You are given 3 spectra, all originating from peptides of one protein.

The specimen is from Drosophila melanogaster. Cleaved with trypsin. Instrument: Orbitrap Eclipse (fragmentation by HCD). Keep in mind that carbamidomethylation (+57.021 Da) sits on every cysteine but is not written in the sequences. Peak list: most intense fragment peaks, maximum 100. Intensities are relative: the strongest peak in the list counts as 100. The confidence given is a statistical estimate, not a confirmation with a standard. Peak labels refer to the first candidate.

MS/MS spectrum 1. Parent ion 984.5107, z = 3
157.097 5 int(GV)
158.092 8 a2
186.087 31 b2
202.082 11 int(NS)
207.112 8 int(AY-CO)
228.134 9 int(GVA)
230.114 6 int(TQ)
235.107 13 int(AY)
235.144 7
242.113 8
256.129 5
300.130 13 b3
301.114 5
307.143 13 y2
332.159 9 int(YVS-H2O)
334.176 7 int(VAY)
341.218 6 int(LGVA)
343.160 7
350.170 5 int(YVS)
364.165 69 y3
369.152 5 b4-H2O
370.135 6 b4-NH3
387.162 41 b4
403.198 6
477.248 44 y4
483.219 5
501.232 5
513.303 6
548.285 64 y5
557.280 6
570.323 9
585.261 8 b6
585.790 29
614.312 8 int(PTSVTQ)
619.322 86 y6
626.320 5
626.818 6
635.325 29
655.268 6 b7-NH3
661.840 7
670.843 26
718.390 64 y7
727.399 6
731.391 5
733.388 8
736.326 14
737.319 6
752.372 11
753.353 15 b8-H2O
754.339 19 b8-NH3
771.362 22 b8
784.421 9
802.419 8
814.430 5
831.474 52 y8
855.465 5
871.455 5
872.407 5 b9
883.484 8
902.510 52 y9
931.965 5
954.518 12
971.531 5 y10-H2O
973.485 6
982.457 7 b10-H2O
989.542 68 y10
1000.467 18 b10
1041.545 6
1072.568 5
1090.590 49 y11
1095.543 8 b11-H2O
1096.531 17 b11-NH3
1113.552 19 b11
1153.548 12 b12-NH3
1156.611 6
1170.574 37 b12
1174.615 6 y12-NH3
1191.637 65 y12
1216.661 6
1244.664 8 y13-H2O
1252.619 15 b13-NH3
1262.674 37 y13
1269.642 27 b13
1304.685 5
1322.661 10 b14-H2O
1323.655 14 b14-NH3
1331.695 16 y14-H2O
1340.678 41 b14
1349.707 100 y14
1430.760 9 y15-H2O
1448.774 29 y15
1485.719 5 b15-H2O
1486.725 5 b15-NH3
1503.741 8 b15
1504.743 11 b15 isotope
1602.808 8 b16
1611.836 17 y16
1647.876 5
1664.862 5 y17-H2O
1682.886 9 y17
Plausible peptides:
- NANSPTSVTQLGVAYVSATTSALVAAIGCK, near certain

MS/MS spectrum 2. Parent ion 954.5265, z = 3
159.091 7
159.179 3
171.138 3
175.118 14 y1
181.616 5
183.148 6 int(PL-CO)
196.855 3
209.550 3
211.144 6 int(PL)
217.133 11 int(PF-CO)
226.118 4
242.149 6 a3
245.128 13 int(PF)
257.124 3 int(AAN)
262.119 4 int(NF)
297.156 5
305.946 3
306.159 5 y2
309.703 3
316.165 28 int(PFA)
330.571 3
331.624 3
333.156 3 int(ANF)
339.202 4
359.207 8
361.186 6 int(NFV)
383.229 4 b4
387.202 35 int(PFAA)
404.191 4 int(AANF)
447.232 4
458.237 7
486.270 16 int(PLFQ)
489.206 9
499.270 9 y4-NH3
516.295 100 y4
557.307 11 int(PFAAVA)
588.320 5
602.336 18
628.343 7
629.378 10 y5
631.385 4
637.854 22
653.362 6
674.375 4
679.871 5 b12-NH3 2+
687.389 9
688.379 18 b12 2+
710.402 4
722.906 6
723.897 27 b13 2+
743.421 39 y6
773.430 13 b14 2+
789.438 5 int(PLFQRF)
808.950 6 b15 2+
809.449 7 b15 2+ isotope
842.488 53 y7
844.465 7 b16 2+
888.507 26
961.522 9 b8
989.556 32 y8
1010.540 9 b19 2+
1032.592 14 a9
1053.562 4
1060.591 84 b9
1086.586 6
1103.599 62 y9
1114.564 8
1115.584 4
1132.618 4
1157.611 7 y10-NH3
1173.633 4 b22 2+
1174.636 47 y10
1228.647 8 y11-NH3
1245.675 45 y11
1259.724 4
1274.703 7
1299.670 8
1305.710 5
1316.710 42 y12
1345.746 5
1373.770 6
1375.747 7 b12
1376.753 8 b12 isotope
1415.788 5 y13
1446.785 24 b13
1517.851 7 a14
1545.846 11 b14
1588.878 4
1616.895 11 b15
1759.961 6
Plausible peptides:
- ATPLFQRFVPFAAVAAANFVNIPLMR, near certain

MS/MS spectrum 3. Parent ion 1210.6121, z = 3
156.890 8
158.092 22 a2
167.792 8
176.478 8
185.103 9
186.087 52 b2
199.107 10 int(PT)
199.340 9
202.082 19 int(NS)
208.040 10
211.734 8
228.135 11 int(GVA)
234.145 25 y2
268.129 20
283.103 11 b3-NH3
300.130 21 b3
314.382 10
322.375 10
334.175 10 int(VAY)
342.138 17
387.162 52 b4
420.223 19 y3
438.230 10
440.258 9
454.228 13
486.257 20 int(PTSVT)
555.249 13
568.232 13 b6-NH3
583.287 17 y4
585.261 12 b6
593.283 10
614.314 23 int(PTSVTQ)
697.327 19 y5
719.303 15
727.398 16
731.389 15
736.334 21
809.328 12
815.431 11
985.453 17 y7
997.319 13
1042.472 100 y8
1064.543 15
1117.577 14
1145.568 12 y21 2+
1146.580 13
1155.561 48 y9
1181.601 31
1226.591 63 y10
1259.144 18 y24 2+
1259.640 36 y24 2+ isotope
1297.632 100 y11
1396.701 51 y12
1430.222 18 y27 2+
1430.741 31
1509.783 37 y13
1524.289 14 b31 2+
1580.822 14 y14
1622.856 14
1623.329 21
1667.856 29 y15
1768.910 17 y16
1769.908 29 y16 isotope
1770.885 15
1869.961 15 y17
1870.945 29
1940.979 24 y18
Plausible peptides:
- NANSPTSVTQLGVAYVSATTSALVAAIGCKNYWSK, near certain

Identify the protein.
Sideroflexin-2 (Sfxn2, Q9VVW3).

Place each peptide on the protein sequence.
NANSPTSVTQLGVAYVSATTSALVAAIGCK (136-165), NANSPTSVTQLGVAYVSATTSALVAAIGCKNYWSK (136-170), ATPLFQRFVPFAAVAAANFVNIPLMR (172-197).

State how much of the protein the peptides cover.
They cover 61 of 327 residues (19%).